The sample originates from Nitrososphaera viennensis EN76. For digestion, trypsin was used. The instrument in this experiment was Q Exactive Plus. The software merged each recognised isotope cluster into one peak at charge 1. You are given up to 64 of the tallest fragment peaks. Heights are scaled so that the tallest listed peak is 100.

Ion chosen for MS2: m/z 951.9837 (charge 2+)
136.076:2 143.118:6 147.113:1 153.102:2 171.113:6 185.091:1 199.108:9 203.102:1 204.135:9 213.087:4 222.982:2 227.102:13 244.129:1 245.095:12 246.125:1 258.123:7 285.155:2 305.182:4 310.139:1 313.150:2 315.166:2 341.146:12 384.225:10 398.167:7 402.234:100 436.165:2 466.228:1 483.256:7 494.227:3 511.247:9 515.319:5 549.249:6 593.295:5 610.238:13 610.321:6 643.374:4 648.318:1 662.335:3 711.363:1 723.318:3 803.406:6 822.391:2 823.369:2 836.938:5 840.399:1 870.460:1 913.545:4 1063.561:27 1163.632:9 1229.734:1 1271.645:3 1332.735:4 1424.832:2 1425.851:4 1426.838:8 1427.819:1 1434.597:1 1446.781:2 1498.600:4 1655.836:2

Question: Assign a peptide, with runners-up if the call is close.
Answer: ETPENGLVIFC[+57.0215]GAIPTGK (confident)

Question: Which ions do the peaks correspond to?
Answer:
GL-CO internal: 143.118
y1: 147.113
GL internal: 171.113
TP internal: 199.108
a2: 203.102
y2: 204.135
b2-H2O: 213.087
PE internal: 227.102
NGL internal: 285.155
y3: 305.182
b3-H2O: 310.139
PEN internal: 341.146
y4-H2O: 384.225
PENG internal: 398.167
y4: 402.234
FC[+57.0215]GA internal: 436.165
PENGL internal: 511.247
y5: 515.319
PENGLV internal: 610.321
y7: 643.374
y8: 803.406
b8-H2O: 822.391
y16++: 836.938
y10: 1063.561
y13: 1332.735
y14: 1446.781
y16-NH3: 1655.836

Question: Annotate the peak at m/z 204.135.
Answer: m/z 204.135 represents y2, namely the last 2 residues (GK), charge 1+.

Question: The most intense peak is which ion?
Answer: m/z 402.234 is labelled y4, which refers to the last 4 residues (PTGK), charge 1+.

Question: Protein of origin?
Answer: Peptide chain release factor subunit 1 (prf, A0A060HNE3), residues 90 to 107.